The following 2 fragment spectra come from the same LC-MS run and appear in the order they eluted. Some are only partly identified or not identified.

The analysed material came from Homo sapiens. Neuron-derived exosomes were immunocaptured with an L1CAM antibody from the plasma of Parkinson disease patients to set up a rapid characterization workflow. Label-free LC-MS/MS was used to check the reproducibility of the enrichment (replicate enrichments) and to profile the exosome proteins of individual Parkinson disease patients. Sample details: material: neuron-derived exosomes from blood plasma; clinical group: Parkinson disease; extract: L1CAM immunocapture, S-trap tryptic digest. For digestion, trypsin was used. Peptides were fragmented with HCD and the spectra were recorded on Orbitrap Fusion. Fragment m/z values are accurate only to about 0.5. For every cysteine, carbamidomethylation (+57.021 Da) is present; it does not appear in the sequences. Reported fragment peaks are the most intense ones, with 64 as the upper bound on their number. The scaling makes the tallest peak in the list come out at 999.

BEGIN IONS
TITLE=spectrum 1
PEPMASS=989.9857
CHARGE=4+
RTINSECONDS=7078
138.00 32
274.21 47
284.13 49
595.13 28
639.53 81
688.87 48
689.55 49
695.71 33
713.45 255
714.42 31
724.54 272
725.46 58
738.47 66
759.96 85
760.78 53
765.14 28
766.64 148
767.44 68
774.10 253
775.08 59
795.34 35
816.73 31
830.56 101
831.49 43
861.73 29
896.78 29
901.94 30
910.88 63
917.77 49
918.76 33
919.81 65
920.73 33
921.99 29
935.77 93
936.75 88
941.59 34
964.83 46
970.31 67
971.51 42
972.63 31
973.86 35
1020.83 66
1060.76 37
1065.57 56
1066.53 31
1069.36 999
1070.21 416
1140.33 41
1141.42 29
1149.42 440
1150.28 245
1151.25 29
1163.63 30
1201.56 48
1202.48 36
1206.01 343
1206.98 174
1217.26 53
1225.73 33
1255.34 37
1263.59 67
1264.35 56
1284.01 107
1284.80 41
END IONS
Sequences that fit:
* APDAGGCLHADPDLGVLCPTGCQLQEALLQQERPIR with an M+1 precursor - 0.50
* APDAGGCLHADPDLGVLCPTGCQLQEALLQQ(+0.98)ERPIR - 0.10
* APDAGGCLHADPDLGVLCPTGCQLQEALLQ(+0.98)QERPIR - 0.10
* APDAGGCLHADPDLGVLCPTGCQ(+0.98)LQEALLQQERPIR - 0.10
Observed mass: 3955.914 Da (M+1 peak)
Marked peaks, taking the likeliest candidate:
284.13: b3
639.53: b13^2
713.45: y18^3
724.54: b15^2
766.64: y19^3
774.10: b16^2
830.56: b17^2
941.59: y15^2
1065.57: b11
1066.53: b11 M+1
1069.36: y18^2
1149.42: y19^2
1206.01: y20^2
1255.34: y21^2
1284.01: y22^2

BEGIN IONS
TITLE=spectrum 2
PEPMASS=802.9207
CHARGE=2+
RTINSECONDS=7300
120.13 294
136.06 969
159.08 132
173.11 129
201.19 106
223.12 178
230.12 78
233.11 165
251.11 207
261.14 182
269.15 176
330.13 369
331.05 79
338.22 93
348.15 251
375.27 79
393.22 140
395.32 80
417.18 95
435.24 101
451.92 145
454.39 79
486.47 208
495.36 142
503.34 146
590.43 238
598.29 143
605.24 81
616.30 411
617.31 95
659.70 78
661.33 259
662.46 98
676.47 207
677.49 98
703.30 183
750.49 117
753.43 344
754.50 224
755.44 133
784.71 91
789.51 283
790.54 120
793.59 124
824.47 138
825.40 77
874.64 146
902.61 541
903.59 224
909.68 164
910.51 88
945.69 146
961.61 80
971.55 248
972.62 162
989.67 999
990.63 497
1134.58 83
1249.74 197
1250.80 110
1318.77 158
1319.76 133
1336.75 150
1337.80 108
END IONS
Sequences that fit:
* RYTIAALLSPYSYS - 0.99
Molecular formula: C75H113N17O22
Bonds covered: 8 of 13
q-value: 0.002
Observed mass: 1603.827 Da
Marked peaks:
136.06: Y immonium
251.11: y2-H2O
269.15: y2
338.22: y3-H2O
393.22: a3
395.32: b7^2
451.92: b8^2
495.36: b9^2
598.29: y5-H2O
605.24: b5
616.30: y5
617.31: y5 M+1
676.47: b6
677.49: b6 M+1
703.30: y6
750.49: b13^2
789.51: b7
790.54: b7 M+1
874.64: a8
902.61: b8
903.59: b8 M+1
961.61: a9
971.55: b9-H2O
989.67: b9
990.63: b9 M+1
1249.74: b11
1250.80: b11 M+1
1318.77: b12-H2O
1336.75: b12
1337.80: b12 M+1